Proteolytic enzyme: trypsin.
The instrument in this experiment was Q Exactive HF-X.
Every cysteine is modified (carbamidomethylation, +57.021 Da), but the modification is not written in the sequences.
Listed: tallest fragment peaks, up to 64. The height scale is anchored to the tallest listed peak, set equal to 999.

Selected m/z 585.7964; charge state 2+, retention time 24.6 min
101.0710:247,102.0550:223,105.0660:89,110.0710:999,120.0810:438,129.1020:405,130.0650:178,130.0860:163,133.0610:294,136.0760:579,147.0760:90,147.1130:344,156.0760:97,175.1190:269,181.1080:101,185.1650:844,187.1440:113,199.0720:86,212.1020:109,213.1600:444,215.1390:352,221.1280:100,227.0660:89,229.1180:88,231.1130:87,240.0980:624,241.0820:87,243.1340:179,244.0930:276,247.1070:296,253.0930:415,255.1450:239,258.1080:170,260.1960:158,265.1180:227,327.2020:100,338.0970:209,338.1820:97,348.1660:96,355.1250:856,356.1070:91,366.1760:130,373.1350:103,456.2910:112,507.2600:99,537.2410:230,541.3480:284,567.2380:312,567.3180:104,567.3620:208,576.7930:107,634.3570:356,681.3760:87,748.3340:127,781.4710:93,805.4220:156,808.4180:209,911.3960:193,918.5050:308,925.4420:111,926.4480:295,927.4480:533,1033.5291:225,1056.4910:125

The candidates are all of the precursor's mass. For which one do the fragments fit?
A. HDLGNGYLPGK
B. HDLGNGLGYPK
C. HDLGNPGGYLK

Pick C, HDLGNPGGYLK.

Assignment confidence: near certain
Ion assignments: {"imm(H)": 110.0710, "imm(Y)": 136.0760, "b2": 253.0930, "y1-H2O": 129.1020, "y6": 634.3570, "y1": 147.1130, "y9": 918.5050, "b5": 537.2410, "y10": 1033.5291, "b9": 911.3960, "y1-NH3": 130.0860, "y2": 260.1960, "y8": 805.4220, "b3": 366.1760, "b8": 748.3340, "internal PGG": 212.1020, "p-H2O 2+": 576.7930, "a3": 338.1820, "b3-H2O": 348.1660}